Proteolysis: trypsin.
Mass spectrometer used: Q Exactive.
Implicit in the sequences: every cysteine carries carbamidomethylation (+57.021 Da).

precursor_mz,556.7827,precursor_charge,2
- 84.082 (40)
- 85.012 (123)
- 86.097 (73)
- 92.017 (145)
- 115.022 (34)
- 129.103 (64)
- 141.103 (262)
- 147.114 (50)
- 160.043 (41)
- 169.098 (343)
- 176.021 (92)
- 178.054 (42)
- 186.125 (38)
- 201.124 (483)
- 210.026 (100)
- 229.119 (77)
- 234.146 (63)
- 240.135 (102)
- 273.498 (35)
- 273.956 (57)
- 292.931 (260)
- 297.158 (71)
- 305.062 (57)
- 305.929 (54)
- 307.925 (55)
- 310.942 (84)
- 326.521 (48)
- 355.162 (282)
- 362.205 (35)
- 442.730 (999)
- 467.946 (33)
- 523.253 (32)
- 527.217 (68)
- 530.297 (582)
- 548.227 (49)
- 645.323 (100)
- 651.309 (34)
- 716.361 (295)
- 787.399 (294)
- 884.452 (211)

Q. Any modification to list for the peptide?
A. Modifications to report: none.

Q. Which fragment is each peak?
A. imm K-NH3 84.082, imm L/I 86.097, y1-H2O 129.103, internal-PA-CO 141.103, y1 147.114, internal-PA 169.098, a2 201.124, b2 229.119, y2 234.146, internal-PAA 240.135, internal-PAQ 297.158, internal-PAAD 355.162, y3 362.205, y9 2+ 442.730, internal-PAADPA 523.253, y5 530.297, y6 645.323, y7 716.361, y8 787.399, y9 884.452

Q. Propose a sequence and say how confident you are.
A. DLPAADPAQSK
P(correct): 0.99
Next best: none close

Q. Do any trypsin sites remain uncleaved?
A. None.

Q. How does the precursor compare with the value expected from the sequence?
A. By calculation the m/z is 556.7828, which means an error of -0.1 ppm.

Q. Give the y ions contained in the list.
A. y1, y2, y3, y5, y6, y7, y8 and y9.